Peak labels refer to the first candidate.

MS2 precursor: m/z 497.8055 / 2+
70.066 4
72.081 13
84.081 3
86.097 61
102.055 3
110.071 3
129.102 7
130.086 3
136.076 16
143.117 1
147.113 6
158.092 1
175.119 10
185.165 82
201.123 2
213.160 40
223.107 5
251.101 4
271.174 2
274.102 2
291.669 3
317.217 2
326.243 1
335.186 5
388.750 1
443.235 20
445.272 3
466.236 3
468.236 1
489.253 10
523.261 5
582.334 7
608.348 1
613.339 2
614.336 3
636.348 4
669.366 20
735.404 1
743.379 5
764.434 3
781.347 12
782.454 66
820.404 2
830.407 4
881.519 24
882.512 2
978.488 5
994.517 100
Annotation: [(72.081, "V immonium"), (84.081, "K-NH3 immonium"), (86.097, "L/I immonium"), (110.071, "H immonium"), (129.102, "y1-H2O+"), (130.086, "y1-NH3+"), (147.113, "y1+"), (185.165, "a2+"), (201.123, "int LS"), (213.160, "b2+"), (291.669, "y5++"), (317.217, "y3+"), (326.243, "b3+"), (335.186, "y6++"), (445.272, "y4+"), (466.236, "int LSHQ"), (582.334, "y5+"), (669.366, "y6+"), (735.404, "b7+"), (764.434, "y7-H2O+"), (782.454, "y7+"), (881.519, "y8+")]
Candidate sequences:
1. IVLSHQGIK - confident
Theoretical neutral mass: 993.5971 Da; Precursor error: -0.7 ppm; Matched intensity: 61%; Order not fixed by the main ion series: none

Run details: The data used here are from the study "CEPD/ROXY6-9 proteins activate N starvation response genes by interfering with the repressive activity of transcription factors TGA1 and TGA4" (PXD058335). Species: Arabidopsis thaliana. Sample details: strain: Col-0; material: root; treatment: biotin 150 µM, 1 h; extract: streptavidin pull-down of biotinylated proteins. enzyme=trypsin. Instrument for these spectra: Q Exactive HF. The software merged each recognised isotope cluster into one peak at charge 1.